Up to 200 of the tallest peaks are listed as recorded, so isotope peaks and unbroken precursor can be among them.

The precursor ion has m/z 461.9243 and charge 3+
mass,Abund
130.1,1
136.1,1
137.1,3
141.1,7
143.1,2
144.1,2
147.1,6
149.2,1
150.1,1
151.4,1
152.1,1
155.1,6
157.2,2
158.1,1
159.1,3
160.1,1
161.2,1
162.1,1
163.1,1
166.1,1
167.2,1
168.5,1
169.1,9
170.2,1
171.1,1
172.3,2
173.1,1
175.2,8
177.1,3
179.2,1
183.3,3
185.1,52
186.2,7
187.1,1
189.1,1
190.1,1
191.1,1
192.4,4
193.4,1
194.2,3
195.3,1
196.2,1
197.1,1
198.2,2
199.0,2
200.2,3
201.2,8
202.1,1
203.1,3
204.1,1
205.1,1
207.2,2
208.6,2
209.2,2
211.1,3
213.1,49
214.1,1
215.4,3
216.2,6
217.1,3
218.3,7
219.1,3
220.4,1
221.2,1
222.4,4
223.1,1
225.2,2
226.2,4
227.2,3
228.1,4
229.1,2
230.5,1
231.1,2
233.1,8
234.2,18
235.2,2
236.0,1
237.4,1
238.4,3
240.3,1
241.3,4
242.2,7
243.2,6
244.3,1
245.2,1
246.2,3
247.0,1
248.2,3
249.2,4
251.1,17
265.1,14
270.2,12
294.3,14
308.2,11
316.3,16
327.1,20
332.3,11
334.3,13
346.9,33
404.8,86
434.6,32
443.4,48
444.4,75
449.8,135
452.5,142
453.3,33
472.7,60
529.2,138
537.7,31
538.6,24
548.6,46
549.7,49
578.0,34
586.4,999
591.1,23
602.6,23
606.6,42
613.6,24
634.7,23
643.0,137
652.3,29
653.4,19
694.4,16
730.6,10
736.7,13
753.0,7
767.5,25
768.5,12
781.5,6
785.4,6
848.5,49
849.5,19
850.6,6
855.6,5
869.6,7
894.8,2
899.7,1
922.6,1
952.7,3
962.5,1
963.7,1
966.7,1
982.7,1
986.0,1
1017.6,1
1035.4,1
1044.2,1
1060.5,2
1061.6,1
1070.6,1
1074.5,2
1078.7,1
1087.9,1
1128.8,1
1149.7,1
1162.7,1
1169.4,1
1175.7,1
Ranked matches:
  VLNIVNSDPERK (confidence 0.99)
PTMs: none; Formula: C59H102N18O20; Cleavages seen: 4 of 11; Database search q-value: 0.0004; Protein: Aspartokinase (thrA, A0A0H3KCK0); Position in protein: 24-35; Measured neutral mass: 1382.751 Da
Ions assigned:
ion	m/z
y4	529.2
y8^2	472.7
y10^2	586.4
y11^2	643.0
b2	213.1
a2	185.1

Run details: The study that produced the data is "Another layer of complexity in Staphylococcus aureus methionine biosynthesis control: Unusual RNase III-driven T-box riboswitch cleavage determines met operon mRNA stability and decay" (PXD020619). The sample comes from Staphylococcus aureus subsp. aureus str. Newman. Enzyme used for proteolysis: trypsin. Fragments were measured at unit resolution, so match them within 0.5 m/z.